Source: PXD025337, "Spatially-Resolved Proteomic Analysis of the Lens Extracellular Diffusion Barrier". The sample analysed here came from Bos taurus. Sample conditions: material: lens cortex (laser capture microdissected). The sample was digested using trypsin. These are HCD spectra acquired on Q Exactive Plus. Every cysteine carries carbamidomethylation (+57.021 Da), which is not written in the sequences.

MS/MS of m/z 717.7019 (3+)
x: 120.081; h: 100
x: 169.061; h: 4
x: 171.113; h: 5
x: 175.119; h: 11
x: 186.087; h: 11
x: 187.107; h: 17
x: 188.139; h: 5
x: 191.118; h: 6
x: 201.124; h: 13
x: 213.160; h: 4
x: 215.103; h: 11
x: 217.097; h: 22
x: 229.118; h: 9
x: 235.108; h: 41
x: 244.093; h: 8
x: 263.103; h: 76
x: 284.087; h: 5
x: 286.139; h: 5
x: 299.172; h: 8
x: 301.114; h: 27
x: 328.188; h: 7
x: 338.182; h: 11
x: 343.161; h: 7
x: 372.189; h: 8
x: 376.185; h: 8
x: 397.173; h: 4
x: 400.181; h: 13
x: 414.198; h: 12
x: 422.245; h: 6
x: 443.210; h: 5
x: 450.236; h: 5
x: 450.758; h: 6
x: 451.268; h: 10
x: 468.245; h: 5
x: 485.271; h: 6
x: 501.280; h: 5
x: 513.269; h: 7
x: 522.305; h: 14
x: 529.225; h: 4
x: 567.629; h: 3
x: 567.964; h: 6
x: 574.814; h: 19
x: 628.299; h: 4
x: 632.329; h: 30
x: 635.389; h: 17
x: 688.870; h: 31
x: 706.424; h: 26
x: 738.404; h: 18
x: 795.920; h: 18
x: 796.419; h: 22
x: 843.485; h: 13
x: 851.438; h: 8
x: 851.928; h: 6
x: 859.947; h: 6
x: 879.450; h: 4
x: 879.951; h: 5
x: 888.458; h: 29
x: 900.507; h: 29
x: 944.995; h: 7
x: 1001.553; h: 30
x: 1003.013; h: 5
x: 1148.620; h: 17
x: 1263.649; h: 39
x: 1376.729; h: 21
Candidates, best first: {"FDLGQDVIDFTGHALALYR": "99%"}
Modified residues: none
Molecular formula: C99H147N25O29
Calculated mass: 2150.0797 Da
Precursor mass error: +2.0 ppm
Matched intensity: 86%
Bonds covered: 17 of 18
Observed mass: 2150.084 Da
Fragment ions:
imm. F 120.08
internal LG 171.11
y1 175.12
internal GQ 186.09
internal DV-28 187.11
internal DL-28 201.12
internal VI 213.16
internal DV 215.10
internal DL 229.12
a2 235.11
internal QD 244.09
b2 263.10
internal DLG 286.14
internal LGQ 299.17
internal GQD 301.11
internal DVI 328.19
y2 338.18
internal QDV 343.16
b3 376.19
internal GQDV 400.18
internal DLGQ 414.20
y7^2 422.25
internal DVID 443.21
y8^2 450.76
y3 451.27
y9^2 501.28
y4 522.31
y10^2 574.81
y11^2 632.33
y5 635.39
y12^2 688.87
y6 706.42
y13^2 738.40
y14^2 795.92
y14^2+i 796.42
y7 843.49
y15-17^2 851.44
y15^2 859.95
y16-18^2 879.45
y16-17^2 879.95
y8 900.51
y17^2 945.00
y9 1001.55
y10 1148.62
y11 1263.65
y12 1376.73